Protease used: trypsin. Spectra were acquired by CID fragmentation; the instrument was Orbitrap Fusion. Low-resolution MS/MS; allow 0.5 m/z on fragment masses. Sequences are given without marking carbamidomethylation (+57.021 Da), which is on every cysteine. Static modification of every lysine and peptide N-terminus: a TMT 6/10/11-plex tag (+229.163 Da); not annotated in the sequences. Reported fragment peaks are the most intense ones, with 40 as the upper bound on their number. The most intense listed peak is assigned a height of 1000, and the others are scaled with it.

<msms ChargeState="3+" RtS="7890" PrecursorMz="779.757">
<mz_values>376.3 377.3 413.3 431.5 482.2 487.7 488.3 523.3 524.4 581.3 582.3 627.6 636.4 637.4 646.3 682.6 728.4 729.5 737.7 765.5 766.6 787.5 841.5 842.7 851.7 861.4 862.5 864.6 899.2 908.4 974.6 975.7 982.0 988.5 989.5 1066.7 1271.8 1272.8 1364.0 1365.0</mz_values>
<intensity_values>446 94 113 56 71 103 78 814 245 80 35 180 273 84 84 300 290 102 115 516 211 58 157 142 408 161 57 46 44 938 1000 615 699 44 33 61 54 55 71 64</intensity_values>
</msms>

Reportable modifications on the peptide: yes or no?
No modifications to list.

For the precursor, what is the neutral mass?
A neutral mass of 2336.249 Da follows from (m/z − 1.00728) × 3.

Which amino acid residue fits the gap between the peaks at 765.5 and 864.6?
Observed difference: 99.1. Matching residue: valine (V). Residue mass: 99.1.

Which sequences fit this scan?
1. QCGASQIPSIDSVELFK, 0.99

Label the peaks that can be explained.
y1 = 376.3; y1 isotope = 377.3; b7++ = 487.7; y2 = 523.3; y2 isotope = 524.4; y8-H2O++ = 581.3; b10-H2O++ = 627.6; y3 = 636.4; y3 isotope = 637.4; b4 = 646.3; y10++ = 682.6; b12-H2O++ = 728.4; b12++ = 737.7; y4 = 765.5; y4 isotope = 766.6; b14++ = 851.7; b6 = 861.4; b6 isotope = 862.5; y5 = 864.6; b15-H2O++ = 899.2; b15++ = 908.4; b7 = 974.6; b7 isotope = 975.7; y7 = 1066.7; b10 = 1271.8; y10 = 1364.0; y10 isotope = 1365.0

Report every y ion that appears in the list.
y1, y2, y3, y4, y5, y7 and y10.

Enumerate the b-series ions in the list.
b4, b6, b7, b10, b12, b14 and b15.

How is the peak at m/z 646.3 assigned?
The ion b4 gives the peak at m/z 646.3; it corresponds to the first 4 residues (QCGA), charge 1+.

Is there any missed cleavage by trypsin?
No.